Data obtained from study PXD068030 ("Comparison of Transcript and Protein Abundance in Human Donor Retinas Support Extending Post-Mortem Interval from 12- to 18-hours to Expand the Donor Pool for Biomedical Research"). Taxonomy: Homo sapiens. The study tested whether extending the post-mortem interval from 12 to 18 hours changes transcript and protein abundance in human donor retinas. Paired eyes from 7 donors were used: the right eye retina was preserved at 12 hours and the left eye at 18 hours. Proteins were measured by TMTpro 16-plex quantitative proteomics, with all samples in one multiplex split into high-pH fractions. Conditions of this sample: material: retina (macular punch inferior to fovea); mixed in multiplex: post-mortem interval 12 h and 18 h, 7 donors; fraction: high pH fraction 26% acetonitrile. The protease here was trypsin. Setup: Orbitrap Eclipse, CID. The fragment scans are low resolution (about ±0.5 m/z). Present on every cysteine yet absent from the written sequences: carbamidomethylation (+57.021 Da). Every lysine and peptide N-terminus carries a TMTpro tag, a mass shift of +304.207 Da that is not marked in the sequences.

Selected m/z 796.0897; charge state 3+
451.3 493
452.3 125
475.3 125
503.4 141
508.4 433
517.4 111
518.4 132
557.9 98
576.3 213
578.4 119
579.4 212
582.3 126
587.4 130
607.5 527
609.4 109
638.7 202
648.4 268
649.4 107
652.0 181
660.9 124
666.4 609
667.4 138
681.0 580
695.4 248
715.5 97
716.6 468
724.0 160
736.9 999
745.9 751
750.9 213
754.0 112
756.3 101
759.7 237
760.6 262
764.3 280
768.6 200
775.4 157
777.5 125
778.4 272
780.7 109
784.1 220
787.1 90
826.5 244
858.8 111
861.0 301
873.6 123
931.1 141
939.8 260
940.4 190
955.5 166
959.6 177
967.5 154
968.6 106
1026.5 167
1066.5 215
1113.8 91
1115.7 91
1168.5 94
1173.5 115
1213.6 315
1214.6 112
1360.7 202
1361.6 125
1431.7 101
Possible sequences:
1) AVTPSPEQVFAECSQK 0.99
Modifications: only the fixed ones
Formula: C92[13C]14H170N22[15N]4O33S
Intensity explained: 44%
Backbone bonds with an ion: 10 of 15
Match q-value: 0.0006
Taxon: Homo sapiens
Measured neutral mass: 2385.247 Da
What each peak is:
451.3 y1
452.3 y1 13C
475.3 b2
557.9 b8 2+
576.3 b3
579.4 y2
587.4 y7 2+
607.5 b9 2+
648.4 y3-H2O
649.4 y3-H2O 13C
666.4 y3
667.4 y3 13C
681.0 b10 2+
716.6 b11 2+
826.5 y4
861.0 b13 2+
955.5 y5
959.6 b15-H2O 2+
1026.5 y6
1173.5 y7
1213.6 b9
1214.6 b9 13C
1360.7 b10
1361.6 b10 13C
1431.7 b11